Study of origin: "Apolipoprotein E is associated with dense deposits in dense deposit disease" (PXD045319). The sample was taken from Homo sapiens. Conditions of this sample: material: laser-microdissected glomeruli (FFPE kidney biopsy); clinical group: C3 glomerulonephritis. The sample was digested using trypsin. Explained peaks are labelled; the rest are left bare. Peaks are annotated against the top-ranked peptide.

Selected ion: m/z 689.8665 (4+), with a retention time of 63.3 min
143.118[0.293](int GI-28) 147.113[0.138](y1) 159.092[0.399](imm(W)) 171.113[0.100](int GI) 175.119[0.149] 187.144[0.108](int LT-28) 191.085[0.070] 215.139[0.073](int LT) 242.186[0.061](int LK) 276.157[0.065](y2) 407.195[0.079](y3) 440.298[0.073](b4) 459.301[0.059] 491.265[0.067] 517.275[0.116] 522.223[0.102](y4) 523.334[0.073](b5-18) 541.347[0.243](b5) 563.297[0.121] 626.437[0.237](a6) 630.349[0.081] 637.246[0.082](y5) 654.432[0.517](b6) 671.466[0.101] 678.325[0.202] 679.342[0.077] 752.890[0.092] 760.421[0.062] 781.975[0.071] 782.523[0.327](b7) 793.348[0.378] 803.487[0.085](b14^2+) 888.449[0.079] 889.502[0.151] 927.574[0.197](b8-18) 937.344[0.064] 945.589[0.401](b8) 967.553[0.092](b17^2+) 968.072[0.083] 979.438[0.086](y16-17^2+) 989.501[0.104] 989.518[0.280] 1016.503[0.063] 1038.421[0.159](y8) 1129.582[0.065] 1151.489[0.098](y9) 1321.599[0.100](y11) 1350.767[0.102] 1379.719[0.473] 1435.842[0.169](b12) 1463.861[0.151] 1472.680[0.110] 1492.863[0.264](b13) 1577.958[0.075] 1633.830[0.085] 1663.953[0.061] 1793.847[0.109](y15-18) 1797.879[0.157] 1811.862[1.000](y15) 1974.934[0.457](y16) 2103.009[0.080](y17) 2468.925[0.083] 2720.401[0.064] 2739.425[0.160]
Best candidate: RGILTLKYPIE[Methyl]HGIITNWDDMEK (confidence 0.75) or something unlisted (confidence 0.25)
Precursor neutral mass: 2755.437 Da